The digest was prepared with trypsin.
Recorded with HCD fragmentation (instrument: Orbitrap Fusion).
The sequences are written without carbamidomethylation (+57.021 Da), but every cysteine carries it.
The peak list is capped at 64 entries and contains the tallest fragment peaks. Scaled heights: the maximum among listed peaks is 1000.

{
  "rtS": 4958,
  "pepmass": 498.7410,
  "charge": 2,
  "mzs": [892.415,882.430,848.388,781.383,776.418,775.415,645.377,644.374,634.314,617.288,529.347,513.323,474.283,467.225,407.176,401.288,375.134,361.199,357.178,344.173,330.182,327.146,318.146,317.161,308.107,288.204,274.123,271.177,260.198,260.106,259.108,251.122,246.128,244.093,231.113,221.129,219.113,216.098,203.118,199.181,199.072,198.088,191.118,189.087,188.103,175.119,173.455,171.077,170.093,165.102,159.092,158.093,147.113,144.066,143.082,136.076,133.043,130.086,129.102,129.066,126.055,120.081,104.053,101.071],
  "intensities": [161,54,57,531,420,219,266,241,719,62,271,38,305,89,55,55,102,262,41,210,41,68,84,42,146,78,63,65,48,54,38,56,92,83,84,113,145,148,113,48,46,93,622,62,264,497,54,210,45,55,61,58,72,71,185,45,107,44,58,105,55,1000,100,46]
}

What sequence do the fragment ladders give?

Since the precursor at m/z 498.7410 has charge 2+, its neutral mass is 995.467 Da.

The y ions, taken from the C-terminus, build up from water plus a proton (19.018):
y1 175.119: +156.101 = R
y2 361.199: +186.080 = W
y3 474.283: +113.084 = L/I
y4 634.314: +160.031 = C(+57.02)
y5 781.383: +147.069 = F
y6 882.430: +101.047 = T
How far from the last y ion to MH+? 114.04 = N

The peptide NTFCIWR is the match, with a theoretical mass of 995.465 Da. The masses do not tell L from I, so that choice is not read from the ladders.

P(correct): 0.99
Annotated peaks: 175.119 [y1] | 361.199 [y2] | 474.283 [y3] | 634.314 [y4] | 781.383 [y5] | 882.430 [y6] | 216.098 [b2] | 158.093 [y1-NH3] | 344.173 [y2-NH3] | 617.288 [y4-NH3] | 198.088 [b2-H2O] | 199.072 [b2-NH3] | 188.103 [a2] | 246.128 [int. CI-CO] | 274.123 [int. CI] | 308.107 [int. FC] | 120.081 [Imm-F] | 133.043 [Imm-C(cam)] | 159.092 [Imm-W]